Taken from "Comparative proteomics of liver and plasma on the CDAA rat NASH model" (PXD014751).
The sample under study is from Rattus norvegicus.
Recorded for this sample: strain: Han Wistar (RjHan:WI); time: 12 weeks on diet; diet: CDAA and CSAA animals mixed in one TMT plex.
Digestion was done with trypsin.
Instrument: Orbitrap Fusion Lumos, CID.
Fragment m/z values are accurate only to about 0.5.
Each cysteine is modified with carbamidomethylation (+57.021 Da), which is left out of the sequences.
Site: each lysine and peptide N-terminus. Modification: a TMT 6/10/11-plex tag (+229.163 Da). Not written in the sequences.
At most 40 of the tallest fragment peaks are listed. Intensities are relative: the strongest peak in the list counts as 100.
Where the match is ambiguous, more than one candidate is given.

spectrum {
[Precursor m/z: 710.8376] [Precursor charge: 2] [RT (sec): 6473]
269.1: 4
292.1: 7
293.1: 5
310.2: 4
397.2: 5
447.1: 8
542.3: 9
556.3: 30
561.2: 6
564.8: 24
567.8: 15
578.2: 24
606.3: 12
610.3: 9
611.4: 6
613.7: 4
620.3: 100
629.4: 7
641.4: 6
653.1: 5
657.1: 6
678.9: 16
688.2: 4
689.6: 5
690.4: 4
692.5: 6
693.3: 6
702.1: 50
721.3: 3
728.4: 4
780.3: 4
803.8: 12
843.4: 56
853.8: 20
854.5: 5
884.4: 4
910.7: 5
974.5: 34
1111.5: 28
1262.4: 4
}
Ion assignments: 292.1 [y2-H2O], 310.2 [y2], 556.3 [b9^2], 561.2 [y4-NH3], 578.2 [y4], 620.3 [b10^2], 641.4 [b5], 693.3 [y5], 702.1 [p-H2O^2], 728.4 [b6], 780.3 [y6], 843.4 [b7], 974.5 [b8], 1111.5 [b9]
Best hit: SGPGLSDMHQY
Match confidence: 0.99
PTMs: only the fixed ones | Formula: C58[13C]4H94N15[15N]O20S | Monoisotopic mass: 1419.6656 Da | Bonds covered: 6 of 10 | Taxon: Rattus norvegicus | Peptide ends: one end was not made by the enzyme | Order not fixed by the main ion series: S1-L5